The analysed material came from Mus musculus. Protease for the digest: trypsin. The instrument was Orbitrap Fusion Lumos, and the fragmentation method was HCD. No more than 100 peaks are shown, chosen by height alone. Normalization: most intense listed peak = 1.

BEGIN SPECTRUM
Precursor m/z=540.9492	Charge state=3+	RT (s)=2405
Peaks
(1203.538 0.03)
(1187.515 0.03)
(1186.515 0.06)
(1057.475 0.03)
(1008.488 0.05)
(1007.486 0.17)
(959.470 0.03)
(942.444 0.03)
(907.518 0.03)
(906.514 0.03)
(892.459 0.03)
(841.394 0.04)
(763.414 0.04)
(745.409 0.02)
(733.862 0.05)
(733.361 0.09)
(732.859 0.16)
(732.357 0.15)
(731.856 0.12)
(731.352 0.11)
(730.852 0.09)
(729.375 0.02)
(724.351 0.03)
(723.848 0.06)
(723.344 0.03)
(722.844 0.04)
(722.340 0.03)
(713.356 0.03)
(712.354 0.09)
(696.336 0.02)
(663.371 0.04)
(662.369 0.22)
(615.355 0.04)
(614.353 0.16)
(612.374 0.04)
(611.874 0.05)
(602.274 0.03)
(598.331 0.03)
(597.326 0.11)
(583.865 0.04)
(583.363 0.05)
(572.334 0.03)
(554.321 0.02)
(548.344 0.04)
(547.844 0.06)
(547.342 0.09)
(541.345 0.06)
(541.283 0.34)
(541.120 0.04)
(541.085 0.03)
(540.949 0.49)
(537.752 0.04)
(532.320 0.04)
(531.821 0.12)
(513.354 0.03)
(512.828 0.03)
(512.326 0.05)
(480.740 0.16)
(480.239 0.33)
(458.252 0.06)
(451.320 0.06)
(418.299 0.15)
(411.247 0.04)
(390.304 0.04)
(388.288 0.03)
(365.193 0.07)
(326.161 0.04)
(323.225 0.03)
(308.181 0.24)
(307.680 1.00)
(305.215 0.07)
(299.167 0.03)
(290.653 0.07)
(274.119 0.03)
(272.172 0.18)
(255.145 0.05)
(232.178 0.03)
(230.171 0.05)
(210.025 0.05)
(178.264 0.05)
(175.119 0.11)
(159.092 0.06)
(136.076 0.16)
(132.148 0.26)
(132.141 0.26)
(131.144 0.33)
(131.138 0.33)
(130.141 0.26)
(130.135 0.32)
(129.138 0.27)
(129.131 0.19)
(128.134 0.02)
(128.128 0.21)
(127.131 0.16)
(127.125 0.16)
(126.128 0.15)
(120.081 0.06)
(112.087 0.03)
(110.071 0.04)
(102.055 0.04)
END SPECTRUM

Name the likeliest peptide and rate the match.
[TMTpro]-IEDTEDWRPR, very strong

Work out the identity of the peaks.
102.06 immonium E, 112.09 immonium R-NH3, 126.13 reporter, 127.13 reporter, 127.13 reporter, 128.13 reporter, 128.13 reporter, 129.13 reporter, 129.14 reporter, 130.14 reporter, 130.14 reporter, 131.14 reporter, 131.14 reporter, 132.14 reporter, 132.15 reporter, 159.09 immonium W, 175.12 y1, 255.15 y2-NH3, 272.17 y2, 299.17 y4-NH3++, 305.22 intact tag, 307.68 y4++, 308.18 y4++ 13C, 365.19 y5++, 390.30 a1, 411.25 y3-NH3, 418.30 b1, 480.24 y7++, 480.74 y7++ 13C, 537.75 y8++, 540.95 precursor+++, 541.28 precursor+++ 13C, 547.34 b2, 548.34 b2 13C, 597.33 y4-NH3, 598.33 y4-NH3 13C, 602.27 y9++, 614.35 y4, 615.36 y4 13C, 662.37 b3, 663.37 b3 13C, 712.35 y5-NH3, 713.36 y5-NH3 13C, 729.38 y5, 745.41 b4-H2O, 763.41 b4, 841.39 y6-NH3, 892.46 b5, 942.44 y7-NH3, 959.47 y7, 1007.49 b6, 1008.49 b6 13C, 1057.48 y8-NH3, 1186.52 y9-NH3, 1187.52 y9-NH3 13C, 1203.54 y9

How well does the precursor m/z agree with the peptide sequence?
That is an error of +1.8 ppm, since the calculated m/z is 540.9482.

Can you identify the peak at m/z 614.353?
The ion observed at m/z 614.353 is y4. It represents the last 4 residues (WRPR), charge 1+.

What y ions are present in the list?
y1, y2, y4, y5, y7, y8 and y9.

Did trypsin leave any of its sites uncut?
There are none.